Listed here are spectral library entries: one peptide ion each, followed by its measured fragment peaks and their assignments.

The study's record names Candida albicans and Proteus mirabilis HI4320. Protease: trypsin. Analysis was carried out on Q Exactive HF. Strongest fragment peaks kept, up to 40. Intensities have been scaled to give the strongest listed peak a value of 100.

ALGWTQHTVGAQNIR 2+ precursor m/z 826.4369
130.065[17%]
132.081[14%]
136.076[8%]
157.134[39%] = a2
158.092[7%] = y1-NH3
159.092[87%] = immonium W
175.119[41%] = y1
185.128[36%] = b2
187.087[6%]
216.114[30%] = internal-GW-CO
221.103[7%] = internal-HT-H2O
230.113[7%] = internal-TQ
239.113[15%] = internal-HT
242.150[17%] = b3
244.108[25%] = internal-GW
249.098[8%]
272.172[10%]
288.203[8%] = y2
327.144[9%] = internal-GWT-H2O
345.157[13%] = internal-GWT
367.172[12%] = internal-TQH
385.220[9%] = y3-NH3
398.183[9%]
400.234[23%] = a4
402.245[9%] = y3
428.229[11%] = b4
498.274[8%] = y9^2
529.276[9%] = b5
530.302[10%] = y4
601.342[12%] = y5
658.363[87%] = y6
757.434[63%] = y7
794.389[10%] = b7
858.479[100%] = y8
971.498[9%]
977.516[9%]
995.538[81%] = y9
1106.569[12%] = y10-NH3
1123.588[27%] = y10
1224.648[35%] = y11
Chance of being right: 0.99

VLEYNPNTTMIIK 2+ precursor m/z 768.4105
120.081[5%]
129.103[9%] = y1-H2O
130.086[10%] = y1-NH3
136.076[29%] = immonium Y
147.113[16%] = y1
169.097[10%]
185.165[100%] = a2
212.103[13%] = internal-NP
213.160[80%] = b2
215.139[9%] = internal-LE-CO
233.093[7%] = internal-TM
237.124[16%]
243.134[18%] = internal-LE
247.108[22%]
260.197[12%] = y2
265.118[23%] = internal-EY-CO
265.154[8%]
275.101[11%] = internal-EY-H2O
278.113[12%] = internal-YN
293.113[6%] = internal-EY
295.140[9%] = internal-PNT-H2O
313.151[16%] = internal-PNT
342.202[25%] = b3
373.280[9%] = y3
389.144[10%]
396.188[12%]
414.198[10%] = internal-PNTT
469.241[6%]
504.322[13%] = y4
527.226[15%]
545.237[19%] = internal-PNTTM
605.378[7%]
630.323[6%]
640.313[8%]
641.292[8%]
658.323[20%] = internal-PNTTMI
706.415[9%] = y6
917.513[52%] = y8
1031.556[12%] = y9
1194.616[5%] = y10
Chance of being right: 0.99

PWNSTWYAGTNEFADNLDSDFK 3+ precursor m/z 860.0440
120.081[100%] = immonium F
125.071[23%]
129.102[24%] = y1-H2O
130.065[18%]
130.087[19%] = y1-NH3
136.076[88%] = immonium Y
147.113[33%] = y1
159.078[15%] = internal-GT
159.091[49%] = immonium W
185.056[12%]
216.099[16%] = internal-TN
226.081[11%] = internal-NE-H2O
228.134[11%] = internal-NL
230.077[12%] = internal-DN
244.094[18%] = internal-NE
249.123[11%]
256.143[36%] = a2
284.139[48%] = b2
294.180[59%] = y2
301.119[13%]
328.117[11%]
398.184[60%] = b3
409.204[14%] = y3
467.206[11%] = b4-H2O
485.213[17%] = b4
496.240[42%] = y4
550.239[15%]
568.249[27%] = b5-H2O
586.258[12%] = b5
611.267[33%] = y5
710.323[10%]
725.778[11%]
754.327[14%] = b6-H2O
772.339[12%] = b6
838.395[25%] = y7
935.399[15%] = b7
953.417[21%] = y8
989.413[13%] = b8-NH3
1024.446[24%] = y9
1171.524[15%] = y10
Chance of being right: 0.99